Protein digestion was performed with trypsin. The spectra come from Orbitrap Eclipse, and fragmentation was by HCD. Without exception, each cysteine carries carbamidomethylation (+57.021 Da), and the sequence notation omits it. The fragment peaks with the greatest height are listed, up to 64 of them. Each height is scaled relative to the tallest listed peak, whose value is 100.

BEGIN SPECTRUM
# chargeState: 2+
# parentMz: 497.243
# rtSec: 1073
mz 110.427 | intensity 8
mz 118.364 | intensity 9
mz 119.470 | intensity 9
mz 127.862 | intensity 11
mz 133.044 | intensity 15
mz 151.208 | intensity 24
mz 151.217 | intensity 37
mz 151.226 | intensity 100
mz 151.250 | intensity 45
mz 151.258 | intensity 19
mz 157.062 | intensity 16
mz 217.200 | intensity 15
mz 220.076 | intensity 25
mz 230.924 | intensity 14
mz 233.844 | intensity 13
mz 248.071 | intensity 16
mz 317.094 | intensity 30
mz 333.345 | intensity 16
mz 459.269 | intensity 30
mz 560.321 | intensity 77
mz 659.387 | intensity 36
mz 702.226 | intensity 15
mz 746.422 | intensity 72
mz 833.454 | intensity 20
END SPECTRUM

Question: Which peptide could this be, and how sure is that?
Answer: CSSVTGVQR
Assignment confidence: 99%

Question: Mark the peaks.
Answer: 133.044 -> a1; 220.076 -> a2; 248.071 -> b2; 317.094 -> b3-H2O; 459.269 -> y4; 560.321 -> y5; 659.387 -> y6; 746.422 -> y7; 833.454 -> y8

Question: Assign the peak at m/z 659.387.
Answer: The peak at m/z 659.387 belongs to y6, i.e. the last 6 residues (VTGVQR), charge 1+.

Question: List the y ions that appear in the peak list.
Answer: y4, y5, y6, y7 and y8.

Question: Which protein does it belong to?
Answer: TBC1 domain family member 4 (TBC1D4, O60343), residues 316 to 324.